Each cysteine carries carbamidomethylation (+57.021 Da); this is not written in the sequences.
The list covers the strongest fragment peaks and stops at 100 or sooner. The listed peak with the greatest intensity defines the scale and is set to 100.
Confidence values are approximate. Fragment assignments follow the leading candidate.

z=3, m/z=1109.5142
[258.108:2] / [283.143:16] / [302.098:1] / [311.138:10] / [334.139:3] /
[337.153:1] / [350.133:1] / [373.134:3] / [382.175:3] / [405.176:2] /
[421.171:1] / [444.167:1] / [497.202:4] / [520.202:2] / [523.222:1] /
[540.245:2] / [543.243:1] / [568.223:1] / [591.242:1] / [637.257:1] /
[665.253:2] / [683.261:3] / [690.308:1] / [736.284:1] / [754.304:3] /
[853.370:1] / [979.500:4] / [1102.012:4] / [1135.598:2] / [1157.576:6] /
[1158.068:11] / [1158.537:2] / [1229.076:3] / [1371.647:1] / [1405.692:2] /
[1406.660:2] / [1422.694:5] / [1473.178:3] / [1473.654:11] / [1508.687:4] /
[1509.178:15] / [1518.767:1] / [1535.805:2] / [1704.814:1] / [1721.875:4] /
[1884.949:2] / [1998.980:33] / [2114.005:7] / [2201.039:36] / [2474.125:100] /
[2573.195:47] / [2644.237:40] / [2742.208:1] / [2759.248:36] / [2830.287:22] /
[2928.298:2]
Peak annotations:
979.500  y8
1135.598  y9 +R
1422.694  y12 +GTE
1535.805  y13 +L
1721.875  y14 +W
1884.949  y15 +Y
1998.980  y16 +N
2114.005  y17 +D
2201.039  y18 +S
1157.576  y19^2+ +I
2474.125  y20 +C
2573.195  y21 +V
2644.237  y22 +A
2759.248  y23 +D
2830.287  y24 +A
1473.178  y25^2+ +D
1508.687  y26^2+ +A
311.138  b2 +YF
382.175  b3 +A
497.202  b4 +D
683.261  b6 +AD
754.304  b7 +A
853.370  b8 +V
1405.692  y12-NH3
1518.767  y13-NH3
1229.076  y20-NH3^2+
1371.647  y23-NH3^2+
1406.660  y24-H2O^2+
2928.298  y25-NH3
665.253  b6-H2O
736.284  b7-H2O
283.143  a2
258.108  int(ADA)
302.098  int(DAD)
334.139  int(FAD)
373.134  int(ADAD)
405.176  int(FADA)
1158.068  y19^2+ 13C
Possible peptides:
1. YFADADAVCISDNYWLGTERPCLTYGLR - near certain, 99%
Elemental formula: C148H216N38O46S2 | Error: +1.1 ppm | Matched intensity: 90% | Backbone bonds with an ion: 17 of 27 | Precursor neutral mass: 3325.521 Da | Order not shown by the fragments: Y1-F2, G17-E19, P21-R28

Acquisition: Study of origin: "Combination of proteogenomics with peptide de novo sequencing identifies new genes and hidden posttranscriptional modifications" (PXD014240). The sample is from Sordaria macrospora. Sample conditions: strain: R19027 (wild type); genotype: wild type; genome: PRJNA391581; material: mycelium; time: 7 days; medium: BMM liquid medium; method: trypsin digestion, pH 8. Proteins were cut into peptides with trypsin.